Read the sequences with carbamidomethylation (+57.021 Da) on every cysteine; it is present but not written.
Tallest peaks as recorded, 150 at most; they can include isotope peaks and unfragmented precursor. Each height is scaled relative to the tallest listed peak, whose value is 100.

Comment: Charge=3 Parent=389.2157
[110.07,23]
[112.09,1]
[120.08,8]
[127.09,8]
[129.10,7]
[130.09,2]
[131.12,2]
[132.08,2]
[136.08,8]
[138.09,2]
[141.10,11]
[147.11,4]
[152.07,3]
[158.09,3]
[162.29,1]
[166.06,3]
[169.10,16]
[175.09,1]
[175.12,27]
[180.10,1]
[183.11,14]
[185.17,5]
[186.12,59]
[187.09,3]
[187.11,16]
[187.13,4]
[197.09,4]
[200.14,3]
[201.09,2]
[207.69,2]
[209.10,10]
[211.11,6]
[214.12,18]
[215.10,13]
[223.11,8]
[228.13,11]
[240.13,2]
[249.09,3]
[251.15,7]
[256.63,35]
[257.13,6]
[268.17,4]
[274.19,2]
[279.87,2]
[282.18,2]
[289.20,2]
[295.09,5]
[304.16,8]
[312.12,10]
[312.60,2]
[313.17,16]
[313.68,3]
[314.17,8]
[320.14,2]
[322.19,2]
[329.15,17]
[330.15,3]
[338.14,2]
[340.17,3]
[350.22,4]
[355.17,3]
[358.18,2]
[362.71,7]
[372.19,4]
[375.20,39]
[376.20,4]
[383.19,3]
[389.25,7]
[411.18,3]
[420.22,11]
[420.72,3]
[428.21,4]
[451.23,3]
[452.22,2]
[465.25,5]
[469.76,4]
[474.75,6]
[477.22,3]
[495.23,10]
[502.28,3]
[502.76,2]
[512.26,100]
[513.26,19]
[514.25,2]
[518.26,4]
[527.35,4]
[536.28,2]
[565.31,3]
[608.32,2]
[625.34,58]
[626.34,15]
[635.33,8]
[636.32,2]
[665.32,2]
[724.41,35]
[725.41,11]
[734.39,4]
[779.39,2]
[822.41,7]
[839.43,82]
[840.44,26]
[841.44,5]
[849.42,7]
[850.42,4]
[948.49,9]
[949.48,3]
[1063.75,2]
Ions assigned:
175.12	y(1)
304.16	y(2)
375.20	y(3)
512.26	y(4)
256.63	y(4) 2+
625.34	y(5)
313.17	y(5) 2+
724.41	y(6)
362.71	y(6) 2+
839.43	y(7)
420.22	y(7) 2+
469.76	y(8) 2+
228.13	b(2)
158.09	y(1)-NH3
358.18	y(3)-NH3
495.23	y(4)-NH3
608.32	y(5)-NH3
822.41	y(7)-NH3
518.26	y(9)-NH3 2+
211.11	b(2)-NH3
200.14	a(2)
186.12	internal NV-CO
187.11	internal VD-CO
201.09	internal AE
209.10	internal HA
214.12	internal NV
215.10	internal VD
251.15	internal IH
314.17	internal VDV
320.14	internal HAE-H2O
322.19	internal IHA
329.15	internal NVD
338.14	internal HAE
350.22	internal VIH
428.21	internal NVDV
451.23	internal IHAE
465.25	internal DVIH
110.07	immonium H
112.09	immonium R-NH3
187.13	internal NV-CO isotope
257.13	y(4) 2+ isotope
313.68	y(5) 2+ isotope
330.15	internal NVD isotope
376.20	y(3) isotope
420.72	y(7) 2+ isotope
513.26	y(4) isotope
626.34	y(5) isotope
725.41	y(6) isotope
840.44	y(7) isotope
841.44	y(7) 2nd isotope
Peptide: INVDVIHAER 99%
Elemental formula: C50H84N16O16
Precursor mass error: +0.1 ppm
Cleavages seen: 8 of 9
Protein match: ATP-dependent RNA helicase ROK1 (ROK1, P45818)
Position in protein: 397-406
Species: Saccharomyces cerevisiae
Residues whose order the peaks leave open: I1-N2

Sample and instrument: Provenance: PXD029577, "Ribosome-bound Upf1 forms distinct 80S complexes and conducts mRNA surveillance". The origin of the sample is Saccharomyces cerevisiae. Conditions of this sample: method: Orbitrap Fusion Lumos, C-terminal FLAG tag dataset. Digest: trypsin.